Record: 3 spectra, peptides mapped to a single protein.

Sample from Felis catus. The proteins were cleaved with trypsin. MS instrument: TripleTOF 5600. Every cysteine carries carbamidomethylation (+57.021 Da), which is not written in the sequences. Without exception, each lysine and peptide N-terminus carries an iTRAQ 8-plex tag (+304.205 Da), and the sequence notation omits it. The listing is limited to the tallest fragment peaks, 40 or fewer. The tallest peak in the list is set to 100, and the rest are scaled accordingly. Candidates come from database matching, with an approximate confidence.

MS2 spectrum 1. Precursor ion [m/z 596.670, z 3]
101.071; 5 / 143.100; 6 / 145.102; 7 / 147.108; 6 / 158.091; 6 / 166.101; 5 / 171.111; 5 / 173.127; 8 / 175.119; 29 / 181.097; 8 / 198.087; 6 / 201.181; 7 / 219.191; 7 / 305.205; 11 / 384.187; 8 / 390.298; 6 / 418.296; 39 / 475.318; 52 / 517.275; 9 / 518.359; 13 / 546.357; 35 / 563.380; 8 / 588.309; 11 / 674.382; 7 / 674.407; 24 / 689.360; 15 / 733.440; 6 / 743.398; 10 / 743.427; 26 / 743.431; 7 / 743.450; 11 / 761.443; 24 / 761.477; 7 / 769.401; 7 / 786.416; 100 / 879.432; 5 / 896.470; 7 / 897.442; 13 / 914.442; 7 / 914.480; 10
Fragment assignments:
imm. Q: 101.071
y1-NH3: 158.091
y1: 175.119
int PTAN: 384.187
a1: 390.298
b1: 418.296
b2: 475.318
y4: 517.275
a3: 518.359
b3: 546.357
y5: 588.309
b4: 674.407
y6: 689.360
b5-H2O: 743.431
b5: 761.443
y7: 786.416
y8-H2O: 896.470
y8-NH3: 897.442
y8: 914.480
Candidate: LGAQSIQPTANLDR (99%)

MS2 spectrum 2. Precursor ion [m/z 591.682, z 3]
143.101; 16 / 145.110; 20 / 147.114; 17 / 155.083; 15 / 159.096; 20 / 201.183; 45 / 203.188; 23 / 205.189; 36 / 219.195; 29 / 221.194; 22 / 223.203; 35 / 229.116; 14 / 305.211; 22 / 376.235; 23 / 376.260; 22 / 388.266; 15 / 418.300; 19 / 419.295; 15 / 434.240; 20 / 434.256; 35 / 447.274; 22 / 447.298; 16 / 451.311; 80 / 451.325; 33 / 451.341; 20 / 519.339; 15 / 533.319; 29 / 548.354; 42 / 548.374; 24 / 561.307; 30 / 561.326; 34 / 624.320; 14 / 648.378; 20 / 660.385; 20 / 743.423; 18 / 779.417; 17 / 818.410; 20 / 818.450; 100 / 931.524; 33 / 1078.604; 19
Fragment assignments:
intact tag: 305.211
b1: 434.256
y1: 451.325
b2: 533.319
y2: 548.374
b5: 818.450
b6: 931.524
b7: 1078.604
Candidate: EVGLDLFFPK (99%)

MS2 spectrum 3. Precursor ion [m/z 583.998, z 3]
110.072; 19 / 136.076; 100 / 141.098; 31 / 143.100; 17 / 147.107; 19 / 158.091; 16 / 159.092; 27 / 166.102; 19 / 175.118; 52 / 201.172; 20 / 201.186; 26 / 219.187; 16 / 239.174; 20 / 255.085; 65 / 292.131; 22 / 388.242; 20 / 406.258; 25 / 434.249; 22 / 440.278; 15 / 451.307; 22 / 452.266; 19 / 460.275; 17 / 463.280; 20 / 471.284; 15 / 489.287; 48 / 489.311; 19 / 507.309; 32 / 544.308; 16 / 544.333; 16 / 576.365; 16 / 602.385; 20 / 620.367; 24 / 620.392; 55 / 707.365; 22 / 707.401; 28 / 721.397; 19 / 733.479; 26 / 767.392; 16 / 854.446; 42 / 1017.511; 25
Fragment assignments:
imm. Y: 136.076
y1-NH3: 158.091
y1: 175.118
b1: 406.258
b2: 507.309
b3-H2O: 602.385
b3: 620.392
b4: 733.479
y6: 854.446
y7: 1017.511
Candidate: TTLLYFYQQLR (99%)

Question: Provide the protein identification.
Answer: non-specific protein-tyrosine kinase (PTK2B, A0ABI7YF56).

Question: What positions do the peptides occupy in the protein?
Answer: TTLLYFYQQLR (149-159), EVGLDLFFPK (207-216), LGAQSIQPTANLDR (862-875).

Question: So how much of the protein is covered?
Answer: They account for 35 of the protein's 1009 residues (3%).